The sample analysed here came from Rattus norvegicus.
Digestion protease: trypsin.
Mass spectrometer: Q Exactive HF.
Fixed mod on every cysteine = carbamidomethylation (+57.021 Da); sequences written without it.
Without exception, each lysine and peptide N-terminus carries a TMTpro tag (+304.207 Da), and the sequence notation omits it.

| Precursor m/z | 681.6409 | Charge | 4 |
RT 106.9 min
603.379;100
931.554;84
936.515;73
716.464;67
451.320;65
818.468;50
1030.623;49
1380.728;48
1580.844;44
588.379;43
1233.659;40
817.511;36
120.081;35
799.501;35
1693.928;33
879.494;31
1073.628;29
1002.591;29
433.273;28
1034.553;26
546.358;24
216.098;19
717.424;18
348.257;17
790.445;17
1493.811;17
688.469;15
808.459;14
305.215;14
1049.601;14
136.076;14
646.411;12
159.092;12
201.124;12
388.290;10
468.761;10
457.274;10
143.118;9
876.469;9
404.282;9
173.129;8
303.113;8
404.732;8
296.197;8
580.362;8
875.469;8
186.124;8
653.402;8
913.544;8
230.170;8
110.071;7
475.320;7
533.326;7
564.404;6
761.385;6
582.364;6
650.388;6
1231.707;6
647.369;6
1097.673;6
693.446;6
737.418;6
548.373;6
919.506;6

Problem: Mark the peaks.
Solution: 451.320 y1+ +K, 588.379 y2+ +H, 717.424 y3+ +E, 818.468 y4+ +T, 1002.591 y6+ +AL, 1073.628 y7+ +A, 1233.659 y8+ +C, 1380.728 y9+ +F, 1493.811 y10+ +L, 1580.844 y11+ +S, 1693.928 y12+ +L, 433.273 b1+ +Q, 546.358 b2+ +L, 603.379 b3+ +G, 716.464 b4+ +I, 817.511 b5+ +T, 931.554 b6+ +N, 1030.623 b7+ +V, 457.274 y5-H2O++, 799.501 b5-H2O+, 913.544 b6-H2O+, 688.469 a4+, 173.129 internal LS-CO, 201.124 internal LS, 216.098 internal TN, 303.113 internal CAA, 110.071 imm H, 120.081 imm F, 305.215 cleaved tag

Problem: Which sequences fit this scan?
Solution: QLGITNVLSLFCAALTEHK, probability 0.99

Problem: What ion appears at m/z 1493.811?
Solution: The ion observed at m/z 1493.811 is y10+. It represents the last 10 residues (LFCAALTEHK), charge 1+.

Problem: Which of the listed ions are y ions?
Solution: y1, y2, y3, y4, y6, y7, y8, y9, y10, y11 and y12.

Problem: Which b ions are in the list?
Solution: b1, b2, b3, b4, b5, b6 and b7.